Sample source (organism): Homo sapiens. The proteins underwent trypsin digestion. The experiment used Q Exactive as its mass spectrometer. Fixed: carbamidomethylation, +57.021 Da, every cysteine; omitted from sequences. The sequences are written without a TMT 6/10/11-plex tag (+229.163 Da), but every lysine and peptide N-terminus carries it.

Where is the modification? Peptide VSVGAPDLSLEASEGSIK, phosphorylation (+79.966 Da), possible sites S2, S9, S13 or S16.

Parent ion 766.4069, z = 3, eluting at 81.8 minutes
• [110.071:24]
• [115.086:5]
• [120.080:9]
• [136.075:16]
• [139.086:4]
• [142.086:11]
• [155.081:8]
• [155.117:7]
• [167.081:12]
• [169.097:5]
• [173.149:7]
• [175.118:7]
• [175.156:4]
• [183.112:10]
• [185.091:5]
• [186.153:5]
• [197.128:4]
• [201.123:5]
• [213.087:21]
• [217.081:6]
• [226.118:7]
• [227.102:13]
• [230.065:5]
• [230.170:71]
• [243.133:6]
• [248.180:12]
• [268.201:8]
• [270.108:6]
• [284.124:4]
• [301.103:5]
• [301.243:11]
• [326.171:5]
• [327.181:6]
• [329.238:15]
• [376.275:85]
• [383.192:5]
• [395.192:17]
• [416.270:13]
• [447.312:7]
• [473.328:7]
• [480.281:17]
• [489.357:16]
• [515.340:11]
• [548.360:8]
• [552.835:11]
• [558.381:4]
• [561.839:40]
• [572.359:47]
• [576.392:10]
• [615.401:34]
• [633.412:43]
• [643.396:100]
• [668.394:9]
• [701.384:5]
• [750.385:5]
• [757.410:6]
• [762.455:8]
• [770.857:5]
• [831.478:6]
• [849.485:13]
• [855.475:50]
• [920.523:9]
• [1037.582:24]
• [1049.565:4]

Agreement with y6 at 849.485, y7 at 920.523 and y8 at 1049.565 is found for S9 but not for S13. The ion evidence from b4 at 572.359, b5 at 643.396 and b7 at 855.475 matches a modified S9 and not a modification on S2. S9 accounts for y3 at 576.392, y4 at 633.412 and y6 at 849.485, which S16 cannot do. It sits on S9: VSVGAPDLS[Phospho]LEASEGSIK.

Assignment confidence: 99%
Explained peaks: y1 +K = 376.275; y2 +I = 489.357; y3 +S = 576.392; y4 +G = 633.412; y5 +E = 762.455; y6 +S = 849.485; y7 +A = 920.523; y8 +E = 1049.565; b1 +V = 329.238; b2 +S = 416.270; b3 +V = 515.340; b4 +G = 572.359; b5 +A = 643.396; b7 +PD = 855.475; y3-H2O = 558.381; y4-H2O = 615.401; y6-H2O = 831.478; b9-H3PO4 = 1037.582; a1 = 301.243; AP internal = 169.097; SI-H2O internal = 183.112; PD-CO internal = 185.091; SI internal = 201.123; PD internal = 213.087; SE internal = 217.081; GAP internal = 226.118; LE internal = 243.133; APD internal = 284.124; PDL internal = 326.171; intact tag = 230.170